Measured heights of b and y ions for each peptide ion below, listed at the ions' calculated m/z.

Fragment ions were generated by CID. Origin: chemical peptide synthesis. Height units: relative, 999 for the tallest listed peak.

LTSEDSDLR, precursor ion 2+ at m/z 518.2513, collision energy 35
175.119=17 "y(1)+"
215.139=229 "b(2)+"
245.635=1 "y(4)++"
288.203=279 "y(2)+"
302.171=5 "b(3)+"
303.148=1 "y(5)++"
367.669=2 "y(6)++"
403.230=86 "y(3)+"
411.185=89 "y(7)++"
431.214=44 "b(4)+"
461.709=58 "y(8)++"
490.262=82 "y(4)+"
546.241=47 "b(5)+"
605.289=162 "y(5)+"
633.273=7 "b(6)+"
734.332=91 "y(6)+"
748.300=183 "b(7)+"
821.364=999 "y(7)+"
861.384=12 "b(8)+"
922.411=78 "y(8)+"

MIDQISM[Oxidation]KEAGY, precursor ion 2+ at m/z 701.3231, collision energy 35
239.103=153 "y(2)+"
245.132=41 "b(2)+"
310.140=92 "y(3)+"
360.159=52 "b(3)+"
401.176=3 "y(7)++"
439.182=10 "y(4)+"
457.718=2 "y(8)++"
482.236=54 "b(8)++"
488.217=138 "b(4)+"
521.747=4 "y(9)++"
546.757=750 "b(9)++"
567.277=108 "y(5)+"
579.261=84 "y(10)++"
582.275=999 "b(10)++"
601.301=427 "b(5)+"
610.786=742 "b(11)++"
635.803=23 "y(11)++"
688.333=40 "b(6)+"
714.313=42 "y(6)+"
801.345=369 "y(7)+"
835.369=93 "b(7)+"
914.429=75 "y(8)+"
963.464=48 "b(8)+"
1042.487=33 "y(9)+"
1092.506=335 "b(9)+"
1157.514=83 "y(10)+"
1163.543=422 "b(10)+"
1220.565=115 "b(11)+"
1270.598=4 "y(11)+"

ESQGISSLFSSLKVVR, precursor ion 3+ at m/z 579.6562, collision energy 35
175.119=1 "y(1)+"
187.132=1 "y(3)++"
217.082=4 "b(2)+"
251.179=1 "y(4)++"
274.187=1 "y(2)+"
307.721=1 "y(5)++"
345.140=5 "b(3)+"
351.237=12 "y(6)++"
373.256=5 "y(3)+"
394.753=23 "y(7)++"
402.162=5 "b(4)+"
468.287=31 "y(8)++"
515.246=21 "b(5)+"
524.829=26 "y(9)++"
611.861=999 "y(11)++"
668.403=98 "y(12)++"
689.310=3 "b(7)+"
696.914=359 "y(13)++"
701.467=2 "y(6)+"
732.391=4 "b(14)++"
760.943=67 "y(14)++"
788.499=6 "y(7)+"
802.394=5 "b(8)+"
804.459=12 "y(15)++"
935.567=3 "y(8)+"
949.463=2 "b(9)+"
1036.495=1 "b(10)+"
1048.651=1 "y(9)+"
1135.683=1 "y(10)+"
1236.611=1 "b(12)+"

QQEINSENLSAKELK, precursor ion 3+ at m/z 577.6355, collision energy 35
195.123=5 "y(3)++"
257.124=10 "b(2)+"
259.171=2 "y(4)++"
260.197=159 "y(2)+"
294.689=4 "y(5)++"
338.205=23 "y(6)++"
386.167=2 "b(3)+"
389.239=9 "y(3)+"
394.747=7 "y(7)++"
451.769=70 "y(8)++"
499.251=3 "b(4)+"
516.290=58 "y(9)++"
517.334=8 "y(4)+"
559.806=180 "y(10)++"
588.372=14 "y(5)+"
613.294=2 "b(5)+"
616.828=999 "y(11)++"
671.833=3 "b(12)++"
673.370=299 "y(12)++"
675.404=63 "y(6)+"
700.326=4 "b(6)+"
736.355=93 "b(13)++"
737.891=423 "y(13)++"
788.488=11 "y(7)+"
792.897=27 "b(14)++"
801.920=6 "y(14)++"
829.369=3 "b(7)+"
902.531=25 "y(8)+"
943.412=4 "b(8)+"
1031.573=1 "y(9)+"
1056.496=1 "b(9)+"
1118.605=1 "y(10)+"
1214.565=1 "b(11)+"
1232.648=1 "y(11)+"

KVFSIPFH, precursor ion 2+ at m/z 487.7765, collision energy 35
156.077=225 "y(1)+"
228.171=91 "b(2)+"
257.145=4 "y(4)++"
288.181=1 "b(5)++"
303.145=45 "y(2)+"
374.195=10 "y(6)++"
375.239=64 "b(3)+"
400.198=829 "y(3)+"
410.242=3 "b(7)++"
423.729=8 "y(7)++"
462.271=32 "b(4)+"
513.282=88 "y(4)+"
575.355=378 "b(5)+"
600.314=193 "y(5)+"
672.408=26 "b(6)+"
747.382=999 "y(6)+"
819.476=357 "b(7)+"
846.451=576 "y(7)+"

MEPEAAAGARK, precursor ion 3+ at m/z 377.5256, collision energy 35
147.113=1 "y(1)+"
152.111=1 "y(2)++"
216.140=7 "y(4)++"
251.658=5 "y(5)++"
261.090=153 "b(2)+"
287.177=1 "y(6)++"
303.214=1 "y(2)+"
322.696=5 "y(7)++"
358.143=1 "b(3)+"
374.251=1 "y(3)+"
387.217=3 "y(8)++"
431.272=9 "y(4)+"
435.743=999 "y(9)++"
487.186=1 "b(4)+"
492.732=4 "b(10)++"
500.265=76 "y(10)++"
502.310=6 "y(5)+"
558.223=2 "b(5)+"
573.347=2 "y(6)+"
629.260=3 "b(6)+"
644.384=5 "y(7)+"
700.297=1 "b(7)+"
757.319=1 "b(8)+"
773.426=1 "y(8)+"
828.356=1 "b(9)+"
870.479=1 "y(9)+"